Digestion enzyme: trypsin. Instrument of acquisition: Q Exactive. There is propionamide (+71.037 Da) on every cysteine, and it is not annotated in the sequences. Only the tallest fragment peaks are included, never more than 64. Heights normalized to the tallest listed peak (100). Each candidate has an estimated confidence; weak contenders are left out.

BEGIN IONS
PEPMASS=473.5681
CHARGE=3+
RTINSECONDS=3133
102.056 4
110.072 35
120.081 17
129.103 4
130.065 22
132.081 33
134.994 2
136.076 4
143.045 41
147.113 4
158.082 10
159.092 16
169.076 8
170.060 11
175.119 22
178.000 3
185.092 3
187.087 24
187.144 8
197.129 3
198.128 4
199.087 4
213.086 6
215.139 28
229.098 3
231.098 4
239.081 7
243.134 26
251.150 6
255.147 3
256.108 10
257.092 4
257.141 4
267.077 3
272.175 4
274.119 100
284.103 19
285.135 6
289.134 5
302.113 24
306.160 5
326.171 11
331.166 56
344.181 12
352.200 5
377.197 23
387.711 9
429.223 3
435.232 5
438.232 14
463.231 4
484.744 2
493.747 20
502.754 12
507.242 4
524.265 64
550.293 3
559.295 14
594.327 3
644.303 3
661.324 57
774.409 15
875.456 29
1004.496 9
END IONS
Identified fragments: 102.056 (immonium E) | 110.072 (immonium H) | 120.081 (immonium F) | 159.092 (immonium W) | 175.119 (y1) | 187.144 (internal-TL-CO) | 197.129 (internal-TL-H2O) | 213.086 (internal-ET-H2O) | 215.139 (internal-TL) | 231.098 (internal-ET) | 243.134 (internal-LE) | 251.150 (internal-LH) | 257.141 (internal-HF-CO) | 274.119 (a2) | 284.103 (b2-H2O) | 285.135 (internal-HF) | 289.134 (y2-NH3) | 302.113 (b2) | 306.160 (y2) | 326.171 (internal-LET-H2O) | 331.166 (y5^2) | 344.181 (internal-LET) | 352.200 (internal-TLH) | 377.197 (y3) | 387.711 (y6^2) | 429.223 (y7-H2O^2) | 438.232 (y7^2) | 493.747 (y8-H2O^2) | 502.754 (y8^2) | 507.242 (y4-NH3) | 524.265 (y4) | 550.293 (y9-H2O^2) | 559.295 (y9^2) | 644.303 (y5-NH3) | 661.324 (y5) | 774.409 (y6) | 875.456 (y7) | 1004.496 (y8)
Likeliest peptide: DWLETLHFAMR [99%]
Modifications: none | Theoretical neutral mass: 1417.6813 Da | Mass error: +0.9 ppm